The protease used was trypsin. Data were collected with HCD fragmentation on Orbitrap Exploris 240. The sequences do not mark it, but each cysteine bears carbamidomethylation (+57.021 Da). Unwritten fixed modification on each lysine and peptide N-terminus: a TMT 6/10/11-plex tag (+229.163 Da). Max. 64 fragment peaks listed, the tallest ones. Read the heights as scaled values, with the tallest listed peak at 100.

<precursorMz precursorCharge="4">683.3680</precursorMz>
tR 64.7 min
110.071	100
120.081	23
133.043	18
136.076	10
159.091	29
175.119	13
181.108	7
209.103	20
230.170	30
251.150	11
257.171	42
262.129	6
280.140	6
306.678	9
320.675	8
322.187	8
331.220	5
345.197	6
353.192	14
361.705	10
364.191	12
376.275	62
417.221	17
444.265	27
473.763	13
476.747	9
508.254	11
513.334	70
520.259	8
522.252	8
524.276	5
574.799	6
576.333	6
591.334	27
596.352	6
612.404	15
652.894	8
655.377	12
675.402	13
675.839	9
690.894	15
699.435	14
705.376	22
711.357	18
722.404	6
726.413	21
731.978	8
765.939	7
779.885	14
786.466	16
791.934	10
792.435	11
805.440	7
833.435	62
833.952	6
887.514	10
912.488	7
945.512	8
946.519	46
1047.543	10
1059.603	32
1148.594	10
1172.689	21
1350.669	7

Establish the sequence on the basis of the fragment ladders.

The precursor m/z of 683.3680 at charge 4+ translates to a neutral mass of 2729.443 Da.

y series, reading in from the C-terminus, initial value water plus a proton (19.018):
y1 376.275: +357.257 = K(+229.16)
y2 513.334: +137.059 = H
y3 612.404: +99.070 = V
y4 699.435: +87.031 = S
y5 786.466: +87.031 = S
y6 887.514: +101.048 = T
y7 1047.543: +160.029 = C(+57.02)
y8 1148.594: +101.051 = T
y10 1350.669: +202.075 = a gap, perhaps A + M, or D + S
From the last y ion up to MH+: 1379.78 = a gap, left open

Starting from a proton (1.007), the b series reads from the N-terminus:
b1 345.197: +344.190 = D with the terminal +229.16
b2 444.265: +99.068 = V
b3 591.334: +147.069 = F
b4 705.376: +114.042 = N
b5 833.435: +128.059 = Q
b6 946.519: +113.084 = L/I
b7 1059.603: +113.084 = L/I
b8 1172.689: +113.086 = L/I

Across the two ladders, b 1172.689 to the complement of y 1350.669: 208.10 = a gap, perhaps A + H

Sequence with mass gaps: DVFNQLLL(208.10 Da)(202.075 Da)TCTSSVHK. L = Leu or Ile.

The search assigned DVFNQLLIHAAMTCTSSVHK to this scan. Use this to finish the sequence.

Gap 208.10 -> HA (208.096)
Gap 202.075 -> AM (202.078)
Whole peptide: calculated 2729.440 Da, measured 2729.443.

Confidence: confident
Assignments: H immonium at 110.071 | F immonium at 120.081 | C(cam) immonium at 133.043 | int HA-28 at 181.108 | int HA at 209.103 | whole tag at 230.170 | int IH at 251.150 | y2(2+) at 257.171 | int HAA at 280.140 | int IHA at 322.187 | b1 at 345.197 | y1 at 376.275 | b2 at 444.265 | y2 at 513.334 | y12(3+) at 520.259 | y7(2+) at 524.276 | y8(2+) at 574.799 | b3 at 591.334 | y3 at 612.404 | b9(2+) at 655.377 | y10(2+) at 675.839 | b10(2+) at 690.894 | y4 at 699.435 | b4 at 705.376 | y11(2+) at 711.357 | b11(2+) at 726.413 | y12(2+) at 779.885 | y5 at 786.466 | b12(2+) at 791.934 | b12(2+) 13C at 792.435 | a5 at 805.440 | b5 at 833.435 | b13-17(2+) at 833.952 | y6 at 887.514 | b6 at 946.519 | y7 at 1047.543 | b7 at 1059.603 | y8 at 1148.594 | b8 at 1172.689 | y10 at 1350.669